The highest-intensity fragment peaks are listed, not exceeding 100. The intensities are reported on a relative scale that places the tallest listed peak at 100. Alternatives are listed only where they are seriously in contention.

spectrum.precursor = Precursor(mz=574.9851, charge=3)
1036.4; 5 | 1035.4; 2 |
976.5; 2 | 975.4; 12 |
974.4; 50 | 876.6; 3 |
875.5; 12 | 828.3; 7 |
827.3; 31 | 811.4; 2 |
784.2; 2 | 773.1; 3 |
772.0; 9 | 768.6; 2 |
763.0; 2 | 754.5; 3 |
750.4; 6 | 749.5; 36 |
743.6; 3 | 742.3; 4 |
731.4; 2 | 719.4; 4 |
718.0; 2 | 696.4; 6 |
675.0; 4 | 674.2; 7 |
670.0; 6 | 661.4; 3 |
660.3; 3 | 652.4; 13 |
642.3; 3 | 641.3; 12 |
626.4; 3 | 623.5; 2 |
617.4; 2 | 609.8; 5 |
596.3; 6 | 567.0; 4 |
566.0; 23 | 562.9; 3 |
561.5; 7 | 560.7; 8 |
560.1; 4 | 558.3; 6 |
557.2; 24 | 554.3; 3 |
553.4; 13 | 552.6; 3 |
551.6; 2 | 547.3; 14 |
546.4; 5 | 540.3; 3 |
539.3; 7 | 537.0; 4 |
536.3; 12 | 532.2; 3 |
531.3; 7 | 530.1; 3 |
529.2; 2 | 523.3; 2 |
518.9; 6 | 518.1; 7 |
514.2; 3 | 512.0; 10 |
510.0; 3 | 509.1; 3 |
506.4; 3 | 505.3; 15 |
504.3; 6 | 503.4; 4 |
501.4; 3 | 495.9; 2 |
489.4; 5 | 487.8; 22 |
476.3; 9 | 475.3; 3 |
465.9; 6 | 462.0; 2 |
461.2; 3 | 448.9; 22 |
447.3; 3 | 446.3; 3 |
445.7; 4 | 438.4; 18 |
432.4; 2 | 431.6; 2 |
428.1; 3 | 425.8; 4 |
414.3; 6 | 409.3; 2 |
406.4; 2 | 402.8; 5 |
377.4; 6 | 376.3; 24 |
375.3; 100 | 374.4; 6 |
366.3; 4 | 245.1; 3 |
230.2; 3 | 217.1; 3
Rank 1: [TMT6plex]-FFTAMFPFEK[TMT6plex] - 99%
Molecular formula: C80[13C]8H125N13[15N]2O18S
Backbone bonds with an ion: 6 of 9
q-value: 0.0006
Neutral mass: 1721.933 Da
Ions assigned: 375.3 = y4(2+) | 376.3 = y1 | 377.4 = y1 isotope | 448.9 = y5(2+) | 487.8 = b6(2+) | 505.3 = y2 | 536.3 = b7(2+) | 652.4 = y3 | 696.4 = b4 | 731.4 = y4-H2O | 749.5 = y4 | 750.4 = y4 isotope | 827.3 = b5 | 828.3 = b5 isotope | 974.4 = b6 | 975.4 = b6 isotope

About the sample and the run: The sample derives from Mus musculus. Enzyme: trypsin. The measurements used LTQ Orbitrap Velos as the mass spectrometer and CID for fragmentation. Low-resolution MS/MS; allow 0.5 m/z on fragment masses.